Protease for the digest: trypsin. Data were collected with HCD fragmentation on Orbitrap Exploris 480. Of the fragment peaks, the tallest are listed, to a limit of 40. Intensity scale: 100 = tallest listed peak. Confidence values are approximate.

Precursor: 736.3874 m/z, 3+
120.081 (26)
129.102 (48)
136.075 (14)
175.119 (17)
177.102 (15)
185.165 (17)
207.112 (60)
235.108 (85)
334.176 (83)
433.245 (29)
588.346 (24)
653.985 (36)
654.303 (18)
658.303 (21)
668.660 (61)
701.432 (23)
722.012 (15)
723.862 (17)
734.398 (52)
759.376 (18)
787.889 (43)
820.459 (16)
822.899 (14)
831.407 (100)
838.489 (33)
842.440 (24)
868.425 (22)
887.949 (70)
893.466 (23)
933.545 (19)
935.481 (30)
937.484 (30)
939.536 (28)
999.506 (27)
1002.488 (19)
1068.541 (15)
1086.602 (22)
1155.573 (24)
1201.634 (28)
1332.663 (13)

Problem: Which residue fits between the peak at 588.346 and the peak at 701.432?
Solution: The match is leucine or isoleucine (L/I): gap 113.086, residue mass 113.084.

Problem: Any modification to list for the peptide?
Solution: Negative.

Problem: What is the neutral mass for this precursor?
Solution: 2206.140 Da [(m/z − 1.00728) × 3].

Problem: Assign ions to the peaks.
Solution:
- 175.12: y1 +R
- 588.35: y5
- 701.43: y6 +L
- 838.49: y7 +H
- 939.54: y8 +T
- 1086.60: y9 +F
- 1201.63: y10 +D
- 1332.66: y11 +M
- 723.86: y12(2+) +N
- 759.38: y13(2+) +A
- 787.89: y14(2+) +G
- 831.41: y15(2+) +S
- 887.95: y16(2+) +I
- 937.48: y17(2+) +V
- 235.11: b2 +SF
- 334.18: b3 +V
- 433.25: b4 +V
- 822.90: y15-NH3(2+)
- 207.11: a2
- 120.08: immonium F

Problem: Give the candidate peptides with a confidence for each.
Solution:
  SFVVISGANMDFTHLTQIAR (0.90)

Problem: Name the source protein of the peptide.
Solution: threonine ammonia-lyase (Amuc_0585, B2UPE5), residues 326 to 345.